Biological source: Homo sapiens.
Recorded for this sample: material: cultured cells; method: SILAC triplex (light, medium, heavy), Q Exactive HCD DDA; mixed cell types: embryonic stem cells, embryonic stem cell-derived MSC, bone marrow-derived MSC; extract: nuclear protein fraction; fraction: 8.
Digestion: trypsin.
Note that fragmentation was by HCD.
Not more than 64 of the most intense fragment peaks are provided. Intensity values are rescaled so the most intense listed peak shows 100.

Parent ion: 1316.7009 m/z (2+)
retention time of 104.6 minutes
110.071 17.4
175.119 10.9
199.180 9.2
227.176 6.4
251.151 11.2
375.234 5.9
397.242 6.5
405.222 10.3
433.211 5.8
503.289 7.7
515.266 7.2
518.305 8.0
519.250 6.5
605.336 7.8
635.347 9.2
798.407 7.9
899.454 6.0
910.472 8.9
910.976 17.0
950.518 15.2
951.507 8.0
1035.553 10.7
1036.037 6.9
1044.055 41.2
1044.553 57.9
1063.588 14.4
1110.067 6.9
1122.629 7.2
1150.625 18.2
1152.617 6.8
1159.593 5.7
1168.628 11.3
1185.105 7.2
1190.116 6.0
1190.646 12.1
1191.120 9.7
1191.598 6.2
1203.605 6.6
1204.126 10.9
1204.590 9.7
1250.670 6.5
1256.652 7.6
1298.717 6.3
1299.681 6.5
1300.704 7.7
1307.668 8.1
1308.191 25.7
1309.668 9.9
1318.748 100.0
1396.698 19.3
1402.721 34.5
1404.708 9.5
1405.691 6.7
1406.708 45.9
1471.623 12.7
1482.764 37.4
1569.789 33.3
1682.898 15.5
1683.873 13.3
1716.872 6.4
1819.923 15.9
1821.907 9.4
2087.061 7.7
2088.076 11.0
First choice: LISTMPGIHLSPEQQQQQLQSLR (confidence 90%)
PTMs: none
Calculated mass: 2631.3803 Da
Precursor mass error: +2.6 ppm
Matched intensity: 50%
Precursor neutral mass: 2631.387 Da
Annotation: 110.071 imm H; 175.119 y1; 199.180 a2; 227.176 b2; 375.234 y3; 397.242 b4-H2O; 405.222 PGIH internal; 433.211 ISTM internal; 503.289 y4; 518.305 PGIHL internal; 605.336 PGIHLS internal; 910.472 y15(2+); 910.976 y15(2+) iso1; 950.518 b9; 1035.553 y18-NH3(2+); 1044.055 y18(2+); 1044.553 y18(2+) iso1; 1063.588 b10; 1122.629 a11; 1150.625 b11; 1203.605 y21(2+); 1256.652 y10; 1307.668 parent-H2O(2+); 1308.191 parent-NH3(2+); 1482.764 y12; 1569.789 y13; 1682.898 y14; 1819.923 y15; 2087.061 y18; 2088.076 y18 iso1